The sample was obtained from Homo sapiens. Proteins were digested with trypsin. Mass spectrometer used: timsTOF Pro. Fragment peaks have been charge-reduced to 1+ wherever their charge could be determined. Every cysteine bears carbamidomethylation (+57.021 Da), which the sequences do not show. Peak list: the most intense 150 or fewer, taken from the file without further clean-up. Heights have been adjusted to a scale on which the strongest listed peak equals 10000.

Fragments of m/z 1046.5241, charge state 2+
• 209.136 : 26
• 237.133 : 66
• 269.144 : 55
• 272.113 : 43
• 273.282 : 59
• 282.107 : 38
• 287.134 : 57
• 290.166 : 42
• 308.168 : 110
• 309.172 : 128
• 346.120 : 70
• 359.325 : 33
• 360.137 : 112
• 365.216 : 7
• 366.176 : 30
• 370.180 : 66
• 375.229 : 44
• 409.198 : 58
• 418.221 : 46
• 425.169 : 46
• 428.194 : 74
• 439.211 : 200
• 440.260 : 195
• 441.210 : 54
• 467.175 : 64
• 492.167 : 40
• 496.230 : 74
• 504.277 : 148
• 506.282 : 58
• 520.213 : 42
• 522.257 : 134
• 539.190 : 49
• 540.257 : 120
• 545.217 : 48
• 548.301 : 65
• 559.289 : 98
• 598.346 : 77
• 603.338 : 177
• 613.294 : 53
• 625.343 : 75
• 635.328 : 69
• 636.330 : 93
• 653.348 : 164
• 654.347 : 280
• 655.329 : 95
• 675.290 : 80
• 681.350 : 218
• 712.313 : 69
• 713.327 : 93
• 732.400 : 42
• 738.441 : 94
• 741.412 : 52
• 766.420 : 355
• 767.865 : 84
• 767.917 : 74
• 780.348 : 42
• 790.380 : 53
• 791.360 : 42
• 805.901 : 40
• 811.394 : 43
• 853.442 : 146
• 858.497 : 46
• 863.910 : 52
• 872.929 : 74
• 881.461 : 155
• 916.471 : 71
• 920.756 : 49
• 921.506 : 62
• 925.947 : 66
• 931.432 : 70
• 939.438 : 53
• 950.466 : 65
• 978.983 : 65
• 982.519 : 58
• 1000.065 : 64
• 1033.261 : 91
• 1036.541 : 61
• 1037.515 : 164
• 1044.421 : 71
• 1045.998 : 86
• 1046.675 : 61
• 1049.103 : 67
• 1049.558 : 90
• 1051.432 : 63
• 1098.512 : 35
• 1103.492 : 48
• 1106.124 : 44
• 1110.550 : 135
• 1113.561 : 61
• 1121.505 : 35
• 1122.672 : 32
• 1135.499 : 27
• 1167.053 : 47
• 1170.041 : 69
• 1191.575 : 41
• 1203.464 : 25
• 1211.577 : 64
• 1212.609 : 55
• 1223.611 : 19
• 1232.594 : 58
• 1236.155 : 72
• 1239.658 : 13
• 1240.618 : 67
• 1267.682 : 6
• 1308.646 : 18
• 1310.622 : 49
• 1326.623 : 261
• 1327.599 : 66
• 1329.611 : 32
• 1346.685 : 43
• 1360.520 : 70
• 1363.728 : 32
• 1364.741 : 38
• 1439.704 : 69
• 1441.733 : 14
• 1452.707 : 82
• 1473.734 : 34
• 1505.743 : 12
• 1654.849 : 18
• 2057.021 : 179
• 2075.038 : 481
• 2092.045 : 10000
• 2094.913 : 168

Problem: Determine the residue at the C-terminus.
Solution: Arginine (R)

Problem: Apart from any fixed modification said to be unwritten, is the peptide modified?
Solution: The answer is no.

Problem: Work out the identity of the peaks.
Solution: y3 375.229, y4 504.277, y5 603.338, y7 853.442, y9 1110.550, y10 1211.577, y12 1439.704, b2 237.133, b3 308.168, b4 439.211, b5 540.257, b6 653.348, b7 766.420, b8 881.461, b9 982.519, b12 1326.623, b3-H2O 290.166, b5-H2O 522.257, b6-H2O 635.328, b12-H2O 1308.646, b17-H2O^2 950.466, a2 209.136, a6 625.343, precursor-H2O^2 1037.515

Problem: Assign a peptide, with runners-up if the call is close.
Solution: HVAMTLLDTEQSYVESLR
Estimated probability: 99%

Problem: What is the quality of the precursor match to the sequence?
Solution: A theoretical m/z of 1046.5226 puts the error at +1.4 ppm.

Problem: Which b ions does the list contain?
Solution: b2, b3, b4, b5, b6, b7, b8, b9 and b12.

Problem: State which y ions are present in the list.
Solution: y3, y4, y5, y7, y9, y10 and y12.